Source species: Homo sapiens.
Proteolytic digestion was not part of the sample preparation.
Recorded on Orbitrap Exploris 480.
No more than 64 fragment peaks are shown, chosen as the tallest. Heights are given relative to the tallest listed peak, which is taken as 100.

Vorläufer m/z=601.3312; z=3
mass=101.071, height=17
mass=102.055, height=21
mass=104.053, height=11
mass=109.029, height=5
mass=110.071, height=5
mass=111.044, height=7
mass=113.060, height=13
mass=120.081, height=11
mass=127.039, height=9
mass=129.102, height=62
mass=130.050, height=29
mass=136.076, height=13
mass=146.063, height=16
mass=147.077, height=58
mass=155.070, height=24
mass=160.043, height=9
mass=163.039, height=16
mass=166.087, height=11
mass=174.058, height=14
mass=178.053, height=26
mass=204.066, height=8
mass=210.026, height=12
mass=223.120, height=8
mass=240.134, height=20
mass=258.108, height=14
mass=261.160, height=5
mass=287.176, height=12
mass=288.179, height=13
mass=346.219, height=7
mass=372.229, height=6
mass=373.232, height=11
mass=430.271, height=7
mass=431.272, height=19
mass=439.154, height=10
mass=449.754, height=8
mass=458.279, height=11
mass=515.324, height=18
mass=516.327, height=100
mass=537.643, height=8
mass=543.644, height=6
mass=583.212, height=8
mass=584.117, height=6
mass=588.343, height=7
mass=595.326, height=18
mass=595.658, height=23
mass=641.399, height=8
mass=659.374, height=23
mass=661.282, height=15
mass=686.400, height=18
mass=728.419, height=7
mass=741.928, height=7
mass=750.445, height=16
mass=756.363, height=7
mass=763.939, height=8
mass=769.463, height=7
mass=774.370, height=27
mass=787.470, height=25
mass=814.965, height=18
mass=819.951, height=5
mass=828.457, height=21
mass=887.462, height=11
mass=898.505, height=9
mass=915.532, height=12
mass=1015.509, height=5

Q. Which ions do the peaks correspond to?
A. 147.077 (y1) | 588.343 (y5) | 659.374 (y6) | 787.470 (y7) | 915.532 (y8) | 686.400 (y12++) | 750.445 (y13++) | 814.965 (y14++) | 543.644 (y14+++) | 174.058 (b1) | 661.282 (b5) | 774.370 (b6) | 887.462 (b7) | 1015.509 (b8) | 728.419 (b12++) | 763.939 (b13++) | 828.457 (b14++) | 130.050 (y1-NH3) | 258.108 (y2-H2O) | 769.463 (y7-H2O) | 898.505 (y8-NH3) | 449.754 (y8-NH3++) | 741.928 (y13-NH3++) | 756.363 (b6-H2O) | 819.951 (b14-NH3++) | 146.063 (a1) | 595.326 (precursor-H2O+++) | 595.658 (precursor-NH3+++) | 101.071 (imm. Q) | 102.055 (imm. E) | 104.053 (imm. M)

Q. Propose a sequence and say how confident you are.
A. [Acetyl]-MEKTELIQKAKLAEQ - 99%